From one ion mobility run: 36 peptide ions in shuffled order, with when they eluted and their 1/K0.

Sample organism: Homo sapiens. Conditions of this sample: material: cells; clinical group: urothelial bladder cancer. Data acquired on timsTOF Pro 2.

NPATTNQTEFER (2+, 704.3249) RT 11.8 min; 1/K0 = 0.941
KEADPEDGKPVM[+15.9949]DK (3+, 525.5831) RT 5.6 min; 1/K0 = 0.795
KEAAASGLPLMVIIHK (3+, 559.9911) RT 32.2 min; 1/K0 = 0.867
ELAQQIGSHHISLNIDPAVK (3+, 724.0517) RT 28.1 min; 1/K0 = 0.931
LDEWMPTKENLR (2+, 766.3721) RT 23.7 min; 1/K0 = 0.988
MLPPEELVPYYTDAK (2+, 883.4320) RT 35.6 min; 1/K0 = 1.089
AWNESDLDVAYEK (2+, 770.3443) RT 27.6 min; 1/K0 = 1.007
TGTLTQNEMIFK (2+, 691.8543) RT 27.5 min; 1/K0 = 0.951
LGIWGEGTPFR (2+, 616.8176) RT 35.4 min; 1/K0 = 0.889
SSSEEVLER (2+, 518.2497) RT 11.2 min; 1/K0 = 0.812
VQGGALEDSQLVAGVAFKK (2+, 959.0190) RT 30.1 min; 1/K0 = 1.198
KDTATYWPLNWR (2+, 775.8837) RT 33.6 min; 1/K0 = 0.993
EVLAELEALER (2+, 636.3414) RT 35.8 min; 1/K0 = 0.915
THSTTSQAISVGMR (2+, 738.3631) RT 13.2 min; 1/K0 = 0.962
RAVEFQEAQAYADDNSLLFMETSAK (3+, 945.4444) RT 34.9 min; 1/K0 = 1.115
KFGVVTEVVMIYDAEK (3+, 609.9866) RT 37.3 min; 1/K0 = 0.862
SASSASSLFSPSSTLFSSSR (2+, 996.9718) RT 35.2 min; 1/K0 = 1.136
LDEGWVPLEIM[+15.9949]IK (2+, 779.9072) RT 39.9 min; 1/K0 = 1.019
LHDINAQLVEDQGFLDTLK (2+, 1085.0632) RT 35.8 min; 1/K0 = 1.214
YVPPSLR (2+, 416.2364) RT 16.5 min; 1/K0 = 0.779
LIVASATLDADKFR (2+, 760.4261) RT 27.8 min; 1/K0 = 1.091
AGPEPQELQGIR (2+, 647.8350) RT 20.2 min; 1/K0 = 0.904
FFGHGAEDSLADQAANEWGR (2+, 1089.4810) RT 30.2 min; 1/K0 = 1.147
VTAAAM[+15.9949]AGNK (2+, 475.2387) RT 5.3 min; 1/K0 = 0.762
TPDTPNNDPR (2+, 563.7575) RT 6.7 min; 1/K0 = 0.854
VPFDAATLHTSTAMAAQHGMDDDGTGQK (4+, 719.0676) RT 24.8 min; 1/K0 = 0.939
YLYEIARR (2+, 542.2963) RT 17.4 min; 1/K0 = 0.863
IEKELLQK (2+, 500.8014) RT 14.5 min; 1/K0 = 0.809
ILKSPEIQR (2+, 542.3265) RT 11.9 min; 1/K0 = 0.851
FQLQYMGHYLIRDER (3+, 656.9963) RT 31.1 min; 1/K0 = 0.899
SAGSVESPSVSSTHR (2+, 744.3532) RT 8.1 min; 1/K0 = 0.940
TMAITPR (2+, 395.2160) RT 13.0 min; 1/K0 = 0.759
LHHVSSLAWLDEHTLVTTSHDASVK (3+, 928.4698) RT 29.0 min; 1/K0 = 1.109
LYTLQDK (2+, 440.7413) RT 15.2 min; 1/K0 = 0.780
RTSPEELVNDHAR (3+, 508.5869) RT 11.7 min; 1/K0 = 0.787
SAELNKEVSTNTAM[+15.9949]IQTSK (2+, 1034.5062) RT 14.6 min; 1/K0 = 1.190